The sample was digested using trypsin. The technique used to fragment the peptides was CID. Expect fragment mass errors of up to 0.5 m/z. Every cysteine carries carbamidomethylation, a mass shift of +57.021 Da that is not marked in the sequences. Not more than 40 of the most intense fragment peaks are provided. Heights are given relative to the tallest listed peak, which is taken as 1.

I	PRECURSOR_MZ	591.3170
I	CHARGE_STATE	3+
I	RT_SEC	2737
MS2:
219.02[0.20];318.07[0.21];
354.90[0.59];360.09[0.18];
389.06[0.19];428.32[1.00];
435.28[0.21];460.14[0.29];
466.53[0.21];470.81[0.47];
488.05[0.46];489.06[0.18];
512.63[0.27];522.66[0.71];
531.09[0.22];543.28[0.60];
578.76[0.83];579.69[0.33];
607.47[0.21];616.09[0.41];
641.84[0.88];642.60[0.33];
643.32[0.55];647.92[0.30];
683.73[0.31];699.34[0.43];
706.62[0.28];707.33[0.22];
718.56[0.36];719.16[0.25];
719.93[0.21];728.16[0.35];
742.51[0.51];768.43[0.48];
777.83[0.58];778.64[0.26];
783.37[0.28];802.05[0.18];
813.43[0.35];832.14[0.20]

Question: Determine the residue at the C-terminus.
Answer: Lysine, i.e. K.

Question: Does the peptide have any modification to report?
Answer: No, there is none to report.

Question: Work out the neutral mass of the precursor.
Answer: Subtract 1.00728 from the m/z and multiply the result by 3: 1770.929 Da.

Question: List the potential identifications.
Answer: FAVAAAPVAAADTGAGAAAAK 99%

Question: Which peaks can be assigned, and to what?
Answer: 578.76 = b(13)++, 777.83 = b(19)++ or y(19)++, 643.32 = b(15)++, 742.51 = b(18)++, 470.81 = b(11)++, 488.05 = y(6)+, 616.09 = y(8)+, 728.16 = y(18)++, 813.43 = b(20)++, 460.14 = b(5)+, 706.62 = b(17)++, 531.09 = b(6)+, 318.07 = b(3)+, 607.47 = b(14)++, 435.28 = b(10)++, 832.14 = y(10)+, 219.02 = b(2)+, 389.06 = b(4)+, 360.09 = y(4)+, 489.06 = y(6)+ isotope

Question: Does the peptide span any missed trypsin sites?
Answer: No, none.

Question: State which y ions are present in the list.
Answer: y4, y6, y8, y10 and y18.